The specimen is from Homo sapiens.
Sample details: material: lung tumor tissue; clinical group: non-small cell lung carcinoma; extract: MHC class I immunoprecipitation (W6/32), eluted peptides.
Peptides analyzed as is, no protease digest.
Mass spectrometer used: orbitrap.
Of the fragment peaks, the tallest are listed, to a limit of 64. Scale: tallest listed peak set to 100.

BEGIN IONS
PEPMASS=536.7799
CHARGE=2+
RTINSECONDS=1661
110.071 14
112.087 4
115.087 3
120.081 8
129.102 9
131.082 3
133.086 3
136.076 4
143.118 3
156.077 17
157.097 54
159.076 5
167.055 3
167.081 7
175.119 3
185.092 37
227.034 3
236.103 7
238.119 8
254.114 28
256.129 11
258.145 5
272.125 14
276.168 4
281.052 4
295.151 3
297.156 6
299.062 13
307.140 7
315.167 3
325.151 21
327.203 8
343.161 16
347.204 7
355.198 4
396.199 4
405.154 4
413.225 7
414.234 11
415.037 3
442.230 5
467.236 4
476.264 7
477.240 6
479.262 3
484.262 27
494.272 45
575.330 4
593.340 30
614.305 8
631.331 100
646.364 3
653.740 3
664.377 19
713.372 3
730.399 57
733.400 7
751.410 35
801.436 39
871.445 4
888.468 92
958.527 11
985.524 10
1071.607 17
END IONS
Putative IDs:
1) SPSAVFATRH (confidence 99%)
Protein match: Selenoprotein N (SELENON, Q9NZV5); Residues: 196-205; Species: Homo sapiens; Measured neutral mass: 1071.545 Da; Stretches of unproven order: T8-R9
Annotated peaks: imm. H at 110.071, imm. R-NH3 at 112.087, imm. F at 120.081, internal SA-CO at 131.082, y1 at 156.077, a2 at 157.097, internal SA at 159.076, b2-H2O at 167.081, b2 at 185.092, internal PSA-H2O at 238.119, b3-H2O at 254.114, internal PSA at 256.129, internal SAV at 258.145, b3 at 272.125, y2-NH3 at 295.151, a4 at 315.167, b4-H2O at 325.151, b4 at 343.161, internal PSAV at 355.198, y3-NH3 at 396.199, y3 at 413.225, a5 at 414.234, b5 at 442.230, y4-NH3 at 467.236, internal FATR at 476.264, y4 at 484.262, y5-NH3 at 614.305, y5 at 631.331, y6-NH3 at 713.372, y6 at 730.399, y7 at 801.436, y8-NH3 at 871.445, y8 at 888.468, y9 at 985.524